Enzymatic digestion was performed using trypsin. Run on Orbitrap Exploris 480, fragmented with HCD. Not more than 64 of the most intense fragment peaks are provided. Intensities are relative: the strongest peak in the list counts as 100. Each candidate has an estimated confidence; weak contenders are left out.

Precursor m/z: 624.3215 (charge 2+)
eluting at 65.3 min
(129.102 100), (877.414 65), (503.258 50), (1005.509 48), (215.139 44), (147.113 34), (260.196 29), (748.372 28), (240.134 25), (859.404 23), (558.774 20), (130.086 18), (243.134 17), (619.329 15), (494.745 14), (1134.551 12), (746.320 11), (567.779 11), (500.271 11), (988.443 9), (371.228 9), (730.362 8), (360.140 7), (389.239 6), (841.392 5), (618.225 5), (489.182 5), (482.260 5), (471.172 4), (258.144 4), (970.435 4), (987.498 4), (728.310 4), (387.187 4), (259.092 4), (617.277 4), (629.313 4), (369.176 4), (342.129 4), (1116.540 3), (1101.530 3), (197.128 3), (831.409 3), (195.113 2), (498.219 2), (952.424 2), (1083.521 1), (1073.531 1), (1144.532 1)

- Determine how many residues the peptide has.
  10 residues long.

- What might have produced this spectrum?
  1) LEKEETEELK, 99%

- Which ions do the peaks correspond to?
  147.113 -> y1, 260.196 -> y2, 389.239 -> y3, 619.329 -> y5, 748.372 -> y6, 877.414 -> y7, 1005.509 -> y8, 503.258 -> y8 2+, 1134.551 -> y9, 567.779 -> y9 2+, 243.134 -> b2, 371.228 -> b3, 500.271 -> b4, 629.313 -> b5, 730.362 -> b6, 859.404 -> b7, 988.443 -> b8, 1101.530 -> b9, 129.102 -> y1-H2O, 130.086 -> y1-NH3, 987.498 -> y8-H2O, 494.745 -> y8-NH3 2+, 1116.540 -> y9-H2O, 558.774 -> y9-H2O 2+, 482.260 -> b4-H2O, 841.392 -> b7-H2O, 970.435 -> b8-H2O, 1083.521 -> b9-H2O, 215.139 -> a2, 831.409 -> a7, 1073.531 -> a9, 240.134 -> internal EK-H2O, 258.144 -> internal EK, 259.092 -> internal EE, 342.129 -> internal EET-H2O, 360.140 -> internal EET, 369.176 -> internal EKE-H2O, 387.187 -> internal EKE, 489.182 -> internal EETE

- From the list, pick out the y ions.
  y1, y2, y3, y5, y6, y7, y8 and y9.